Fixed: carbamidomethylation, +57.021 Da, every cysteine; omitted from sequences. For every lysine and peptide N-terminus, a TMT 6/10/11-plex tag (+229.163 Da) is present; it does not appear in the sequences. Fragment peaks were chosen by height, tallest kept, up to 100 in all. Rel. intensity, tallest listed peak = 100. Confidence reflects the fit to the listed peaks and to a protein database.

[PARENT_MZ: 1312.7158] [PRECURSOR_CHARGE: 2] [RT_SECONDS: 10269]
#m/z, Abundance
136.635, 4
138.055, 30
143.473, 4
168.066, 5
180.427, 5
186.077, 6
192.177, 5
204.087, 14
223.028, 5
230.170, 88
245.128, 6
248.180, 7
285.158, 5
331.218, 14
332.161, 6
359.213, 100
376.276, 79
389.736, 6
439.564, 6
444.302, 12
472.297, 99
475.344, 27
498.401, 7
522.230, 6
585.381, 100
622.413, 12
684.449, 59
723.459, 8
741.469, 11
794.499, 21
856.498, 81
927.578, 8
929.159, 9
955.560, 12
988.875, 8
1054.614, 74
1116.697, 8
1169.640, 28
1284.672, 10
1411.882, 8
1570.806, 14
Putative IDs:
1. EILVGDVGQTVDDPYATFVK (almost certain, 99%)
Formula: C114[13C]8H192N24[15N]2O37 | Precursor mass error: +0.7 ppm | Explained intensity: 86% | Bonds covered: 15 of 19 | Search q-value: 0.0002 | Protein match: Cofilin-1 (CFL1, P23528) | Observed mass: 2623.417 Da | Residues the ladder does not order: G8-V11, P14-Y15
Peak identities:
tag ion: 230.170
internal-VGQ: 285.158
a1: 331.218
internal-PYA: 332.161
b1: 359.213
y1: 376.276
a2: 444.302
b2: 472.297
y2: 475.344
b3: 585.381
y3: 622.413
b4: 684.449
y4: 723.459
b5: 741.469
y5: 794.499
b6: 856.498
a7: 927.578
b7: 955.560
y7: 1054.614
y8: 1169.640
y9: 1284.672
b13: 1570.806

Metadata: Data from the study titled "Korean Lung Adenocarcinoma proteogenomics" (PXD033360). The sample originates from Homo sapiens. Experimental condition: material: lung tissue; clinical group: never-smoker lung adenocarcinoma without EGFR or ALK alteration; extract: tryptic peptides, high-pH reversed-phase fraction, global proteome; fraction: 10. Peptides were generated by digestion with trypsin. How were the spectra acquired? On Q Exactive, using HCD.